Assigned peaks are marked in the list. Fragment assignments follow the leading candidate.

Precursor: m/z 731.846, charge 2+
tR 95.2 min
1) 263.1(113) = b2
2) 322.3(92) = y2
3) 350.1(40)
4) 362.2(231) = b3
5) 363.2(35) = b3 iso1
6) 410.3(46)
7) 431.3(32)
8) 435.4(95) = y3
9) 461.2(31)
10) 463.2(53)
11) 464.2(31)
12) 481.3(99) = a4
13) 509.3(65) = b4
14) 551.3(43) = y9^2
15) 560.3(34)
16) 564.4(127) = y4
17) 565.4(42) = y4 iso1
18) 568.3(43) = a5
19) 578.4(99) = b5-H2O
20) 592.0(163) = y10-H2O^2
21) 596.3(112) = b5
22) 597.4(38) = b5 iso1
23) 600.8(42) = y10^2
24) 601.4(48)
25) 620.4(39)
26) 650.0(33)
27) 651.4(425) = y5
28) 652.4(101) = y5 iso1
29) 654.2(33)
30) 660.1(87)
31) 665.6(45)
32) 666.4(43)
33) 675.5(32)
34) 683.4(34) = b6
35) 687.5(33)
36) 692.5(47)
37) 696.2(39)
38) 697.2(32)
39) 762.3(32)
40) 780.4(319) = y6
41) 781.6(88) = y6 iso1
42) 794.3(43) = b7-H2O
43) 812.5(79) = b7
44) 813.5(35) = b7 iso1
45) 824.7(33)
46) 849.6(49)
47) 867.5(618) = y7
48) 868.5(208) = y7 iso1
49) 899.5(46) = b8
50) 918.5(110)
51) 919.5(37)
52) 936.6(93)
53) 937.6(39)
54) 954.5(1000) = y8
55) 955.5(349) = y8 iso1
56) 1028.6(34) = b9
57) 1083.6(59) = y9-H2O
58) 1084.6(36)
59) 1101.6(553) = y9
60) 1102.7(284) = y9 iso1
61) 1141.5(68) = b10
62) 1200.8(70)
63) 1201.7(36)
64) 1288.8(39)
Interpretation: FDVFSSESELFR
P(correct): 0.99
Chemical formula: C67H95N15O22 | Calculated monoisotopic mass: 1461.6776 Da | Bond coverage: 9 of 11 | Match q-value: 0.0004 | Order not fixed by the main ion series: F1-D2, F11-R12

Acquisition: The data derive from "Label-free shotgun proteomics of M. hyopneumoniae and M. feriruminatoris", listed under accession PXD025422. Species in the dataset: Mesomycoplasma hyopneumoniae 232 and Mycoplasma feriruminatoris. Conditions of this sample: strain: 232; material: cells; medium: Hayflick medium without glucose with 0.5% sodium pyruvate; time: 48 h growth. Proteolysis was carried out with trypsin. MS2 spectra: CID, acquired on LTQ Orbitrap Velos. Expect fragment mass errors of up to 0.5 m/z.